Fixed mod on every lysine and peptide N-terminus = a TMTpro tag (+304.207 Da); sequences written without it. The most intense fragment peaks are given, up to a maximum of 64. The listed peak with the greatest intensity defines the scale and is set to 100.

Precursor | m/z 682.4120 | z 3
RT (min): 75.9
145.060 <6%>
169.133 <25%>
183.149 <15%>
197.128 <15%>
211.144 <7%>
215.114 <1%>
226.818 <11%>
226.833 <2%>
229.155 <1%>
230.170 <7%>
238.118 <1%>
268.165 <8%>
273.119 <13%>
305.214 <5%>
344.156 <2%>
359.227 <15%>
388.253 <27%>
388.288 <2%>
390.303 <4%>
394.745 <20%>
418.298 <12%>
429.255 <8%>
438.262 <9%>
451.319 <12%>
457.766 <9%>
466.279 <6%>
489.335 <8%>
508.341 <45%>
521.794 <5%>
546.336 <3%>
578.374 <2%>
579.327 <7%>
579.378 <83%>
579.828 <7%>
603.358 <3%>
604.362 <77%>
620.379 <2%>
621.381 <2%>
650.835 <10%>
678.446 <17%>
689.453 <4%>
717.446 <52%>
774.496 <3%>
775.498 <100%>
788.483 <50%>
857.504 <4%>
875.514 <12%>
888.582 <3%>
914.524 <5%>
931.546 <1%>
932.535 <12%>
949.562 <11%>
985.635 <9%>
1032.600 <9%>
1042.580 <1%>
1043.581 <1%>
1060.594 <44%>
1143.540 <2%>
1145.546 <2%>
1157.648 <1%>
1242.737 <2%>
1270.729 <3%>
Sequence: LADIASGQPLPVAGK (prob. 99%)
Elemental formula: C80[13C]14H159N19[15N]4O26 | Mass error: -1.8 ppm | Precursor neutral mass: 2044.214 Da | Stretches of unproven order: none
Identified fragments: y5 at 775.498, y3 at 579.378, b3 at 604.362, b4 at 717.446, b5 at 788.483, y2 at 508.341, b8 at 1060.594, y5^2 at 388.253, internal PV-CO at 169.133, y4 at 678.446, internal PL-CO at 183.149, internal PV at 197.128, internal SGQ at 273.119, b1 at 418.298, b7 at 932.535, y1 at 451.319, b6 at 875.514, y7 at 985.635, a8 at 1032.600, b2 at 489.335, internal PVA at 268.165, internal PL at 211.144, internal SG at 145.060, tag ion at 305.214, b7-H2O at 914.524, b6-H2O at 857.504, a1 at 390.303, a4 at 689.453, y6 at 888.582, b10 at 1270.729, internal ASGQ at 344.156, a10 at 1242.737, b8-H2O M+1 at 1043.581, b8-H2O at 1042.580, b9 at 1157.648

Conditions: Protein digestion was performed with trypsin. The instrument was Orbitrap Fusion Lumos.